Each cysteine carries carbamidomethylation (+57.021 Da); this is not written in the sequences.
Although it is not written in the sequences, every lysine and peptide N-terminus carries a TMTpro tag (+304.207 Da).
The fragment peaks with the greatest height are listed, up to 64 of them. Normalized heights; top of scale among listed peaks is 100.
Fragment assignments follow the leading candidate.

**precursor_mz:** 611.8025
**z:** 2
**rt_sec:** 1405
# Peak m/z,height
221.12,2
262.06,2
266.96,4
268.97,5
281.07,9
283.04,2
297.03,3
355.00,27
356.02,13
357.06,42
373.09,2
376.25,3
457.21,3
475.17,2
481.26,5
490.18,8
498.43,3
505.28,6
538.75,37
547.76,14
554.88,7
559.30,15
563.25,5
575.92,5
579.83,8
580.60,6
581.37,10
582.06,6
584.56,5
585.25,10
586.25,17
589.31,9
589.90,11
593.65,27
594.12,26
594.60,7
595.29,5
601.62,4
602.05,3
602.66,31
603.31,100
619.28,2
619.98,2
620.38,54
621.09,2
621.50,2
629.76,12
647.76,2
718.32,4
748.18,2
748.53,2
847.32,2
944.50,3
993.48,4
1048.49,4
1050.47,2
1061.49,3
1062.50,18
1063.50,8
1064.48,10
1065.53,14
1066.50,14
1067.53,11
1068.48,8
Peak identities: 262.06 y(2) | 475.17 y(4) | 603.31 y(5) | 718.32 y(6) | 847.32 y(7) | 376.25 b(1) | 505.28 b(2) | 620.38 b(3) | 748.53 b(4) | 538.75 b(7)++ | 457.21 y(4)-H2O | 585.25 y(5)-H2O | 586.25 y(5)-NH3 | 944.50 b(6)-NH3 | 1048.49 a(7) | 602.66 parent-H2O++
Likeliest peptide: AEDQGRDQ
Probability: 99%
Not ruled out: none found
Calculated monoisotopic mass: 1221.5910 Da | Bonds covered: 6 of 7 | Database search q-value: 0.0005 | Source protein: Uncharacterized protein (KY5_1369c, A0A291Q4F8) | Location: 129-136

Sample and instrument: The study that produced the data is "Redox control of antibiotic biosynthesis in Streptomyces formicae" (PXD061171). Derived from Streptomyces formicae. Sample conditions: material: whole-cell biomass; medium: SFM agar; time: 5 days growth. The protease here was trypsin. Spectra were recorded on Orbitrap Eclipse using CID fragmentation. Fragments were measured at unit resolution, so match them within 0.5 m/z.